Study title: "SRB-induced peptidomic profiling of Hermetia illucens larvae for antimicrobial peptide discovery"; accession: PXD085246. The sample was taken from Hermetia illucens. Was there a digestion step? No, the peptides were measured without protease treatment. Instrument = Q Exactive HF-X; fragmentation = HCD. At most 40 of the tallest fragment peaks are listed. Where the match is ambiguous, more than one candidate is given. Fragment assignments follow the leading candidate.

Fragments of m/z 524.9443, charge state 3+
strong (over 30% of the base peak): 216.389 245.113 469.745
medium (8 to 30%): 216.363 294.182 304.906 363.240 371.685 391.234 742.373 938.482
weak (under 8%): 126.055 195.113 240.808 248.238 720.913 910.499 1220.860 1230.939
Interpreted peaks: 245.113 -> y(2)+ +PE, 371.685 -> b(7)++, 938.482 -> b(9)+ +PV, 469.745 -> b(9)++, 195.113 -> internal PP, 294.182 -> internal PVP, 391.234 -> internal PVPP
Assignment: HPEGAHLPVPPPVPE
Certainty: tentative, 60%
Observed mass: 1571.811 Da